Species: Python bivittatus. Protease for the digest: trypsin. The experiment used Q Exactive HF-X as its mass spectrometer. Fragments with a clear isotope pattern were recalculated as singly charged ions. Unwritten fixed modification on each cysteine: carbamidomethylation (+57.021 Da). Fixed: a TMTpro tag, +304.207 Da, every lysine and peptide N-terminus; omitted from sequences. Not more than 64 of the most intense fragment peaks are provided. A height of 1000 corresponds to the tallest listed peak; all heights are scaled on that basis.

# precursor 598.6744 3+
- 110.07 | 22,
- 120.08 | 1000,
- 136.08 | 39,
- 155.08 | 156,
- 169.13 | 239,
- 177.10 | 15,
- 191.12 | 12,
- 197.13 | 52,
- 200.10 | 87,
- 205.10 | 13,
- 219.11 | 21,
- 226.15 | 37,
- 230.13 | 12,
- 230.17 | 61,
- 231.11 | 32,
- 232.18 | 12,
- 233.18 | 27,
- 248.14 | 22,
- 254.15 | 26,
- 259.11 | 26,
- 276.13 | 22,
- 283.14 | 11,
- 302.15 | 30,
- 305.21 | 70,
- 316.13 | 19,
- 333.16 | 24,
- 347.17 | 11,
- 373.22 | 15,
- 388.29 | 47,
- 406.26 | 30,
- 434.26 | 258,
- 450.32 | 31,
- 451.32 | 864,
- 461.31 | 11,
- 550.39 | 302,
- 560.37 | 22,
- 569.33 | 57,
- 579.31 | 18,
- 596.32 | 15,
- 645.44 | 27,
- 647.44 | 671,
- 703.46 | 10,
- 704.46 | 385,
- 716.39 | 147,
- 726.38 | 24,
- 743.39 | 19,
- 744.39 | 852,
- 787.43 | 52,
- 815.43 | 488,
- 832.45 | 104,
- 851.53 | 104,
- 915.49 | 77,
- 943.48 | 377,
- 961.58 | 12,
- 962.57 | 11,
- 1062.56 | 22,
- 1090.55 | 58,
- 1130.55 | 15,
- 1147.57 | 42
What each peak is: 451.32 = y1; 550.39 = y2; 647.44 = y3; 704.46 = y4; 851.53 = y5; 434.26 = b1; 744.39 = b3; 815.43 = b4; 943.48 = b5; 1090.55 = b6; 1147.57 = b7; 962.57 = y6-NH3; 579.31 = b2-H2O; 726.38 = b3-H2O; 1130.55 = b7-NH3; 406.26 = a1; 569.33 = a2; 716.39 = a3; 787.43 = a4; 915.49 = a5; 1062.56 = a6; 155.08 = int. GP; 169.13 = int. PV-CO; 177.10 = int. FG-CO; 191.12 = int. FA-CO; 197.13 = int. PV; 200.10 = int. AQ; 205.10 = int. FG; 219.11 = int. FA; 248.14 = int. QF-CO; 254.15 = int. GPV; 276.13 = int. QF; 302.15 = int. FGP; 333.16 = int. QFG; 347.17 = int. FAQ; 120.08 = Imm-F; 136.08 = Imm-Y; 305.21 = whole tag
Proposed peptide: EYFAQFGPVK
Conf.: near certain, 99%
Mods: only the fixed ones
Chemical formula: C74[13C]14H130N14[15N]4O21
Calculated mass: 1793.0009 Da
Mass error: +0.3 ppm
Matched intensity: 92%
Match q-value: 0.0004
Protein's organism: Python bivittatus
Residues the ladder does not order: Y2-F3